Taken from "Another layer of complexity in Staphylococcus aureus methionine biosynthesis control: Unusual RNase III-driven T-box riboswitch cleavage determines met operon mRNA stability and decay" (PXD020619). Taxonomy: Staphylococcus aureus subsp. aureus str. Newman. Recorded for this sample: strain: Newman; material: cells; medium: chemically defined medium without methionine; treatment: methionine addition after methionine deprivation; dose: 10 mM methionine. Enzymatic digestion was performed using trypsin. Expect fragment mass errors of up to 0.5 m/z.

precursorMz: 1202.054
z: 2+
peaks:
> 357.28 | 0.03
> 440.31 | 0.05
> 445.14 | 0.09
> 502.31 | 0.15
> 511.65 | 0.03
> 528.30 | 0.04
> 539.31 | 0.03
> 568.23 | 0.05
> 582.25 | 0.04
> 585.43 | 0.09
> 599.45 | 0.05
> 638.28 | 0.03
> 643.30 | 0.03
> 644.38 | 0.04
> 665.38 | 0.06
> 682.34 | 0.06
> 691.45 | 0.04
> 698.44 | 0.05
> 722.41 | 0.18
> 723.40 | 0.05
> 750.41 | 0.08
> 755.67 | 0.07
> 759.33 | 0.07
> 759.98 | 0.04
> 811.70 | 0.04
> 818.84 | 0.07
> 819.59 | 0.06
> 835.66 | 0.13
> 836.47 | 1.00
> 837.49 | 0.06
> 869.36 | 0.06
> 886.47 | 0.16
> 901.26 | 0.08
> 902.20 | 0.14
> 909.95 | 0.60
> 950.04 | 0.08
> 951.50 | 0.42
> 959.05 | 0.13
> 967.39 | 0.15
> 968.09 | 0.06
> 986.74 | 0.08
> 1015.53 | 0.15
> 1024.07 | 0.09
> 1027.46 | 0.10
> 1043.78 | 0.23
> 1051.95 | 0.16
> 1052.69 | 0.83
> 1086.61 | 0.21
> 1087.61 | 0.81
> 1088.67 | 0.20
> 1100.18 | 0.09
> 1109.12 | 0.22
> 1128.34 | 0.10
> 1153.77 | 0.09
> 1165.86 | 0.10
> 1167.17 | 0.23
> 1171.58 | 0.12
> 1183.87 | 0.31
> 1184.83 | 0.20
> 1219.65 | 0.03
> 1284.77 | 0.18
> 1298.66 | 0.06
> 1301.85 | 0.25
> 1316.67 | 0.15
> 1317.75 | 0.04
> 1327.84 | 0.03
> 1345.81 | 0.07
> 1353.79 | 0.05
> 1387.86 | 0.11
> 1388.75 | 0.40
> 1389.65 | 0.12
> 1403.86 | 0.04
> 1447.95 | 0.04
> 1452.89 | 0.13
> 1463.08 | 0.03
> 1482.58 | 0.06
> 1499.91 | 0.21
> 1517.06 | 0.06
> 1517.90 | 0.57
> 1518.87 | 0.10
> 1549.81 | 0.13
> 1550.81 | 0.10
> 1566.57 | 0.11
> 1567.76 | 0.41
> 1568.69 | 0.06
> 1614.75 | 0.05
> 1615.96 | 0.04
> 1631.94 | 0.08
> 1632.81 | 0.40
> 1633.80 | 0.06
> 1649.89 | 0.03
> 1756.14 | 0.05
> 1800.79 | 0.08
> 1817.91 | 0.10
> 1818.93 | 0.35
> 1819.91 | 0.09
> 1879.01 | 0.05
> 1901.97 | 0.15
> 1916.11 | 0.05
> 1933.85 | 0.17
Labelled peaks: y(7) 836.47, y(18)++ 1052.69, y(9) 1087.61, y(15)++ 909.95, y(13) 1517.90, y(8) 951.50, b(13) 1567.76, y(14) 1632.81, y(12) 1388.75, y(15) 1818.93, y(11) 1301.85, y(18)-H2O++ 1043.78, y(19)++ 1109.12, y(9) M+1 1088.67, y(6) 722.41, y(11)-NH3 1284.77, y(16) 1933.85, b(7) 886.47, y(4) 502.31, b(16) 1901.97, b(8) 1015.53, b(11) 1316.67, b(13)-H2O 1549.81, b(12) 1452.89, y(12) M+1 1389.65, y(13) M+1 1518.87, y(19)-H2O++ 1100.18, y(17)++ 1024.07, y(15) M+1 1819.91, b(5) 585.43, y(15)-H2O 1800.79, y(13)-H2O++ 750.41, y(13)++ 759.33, y(5) 665.38, y(14) M+1 1633.80, b(11)-H2O 1298.66, y(7) M+1 837.49, b(13) M+1 1568.69, y(14)-H2O 1614.75, y(6) M+1 723.40, b(11) M+1 1317.75, b(3) 357.28
Match: WLGLDWDESVDK(+8.01)DNGYGPYR(+10.01) (prob. 0.99)
PTMs: a heavy SILAC label on K12 and a heavy SILAC label on R20 | Elemental formula: C96[13C]12H149N21[15N]6O35 | Bonds covered: 15 of 19 | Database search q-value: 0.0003 | Species: Staphylococcus aureus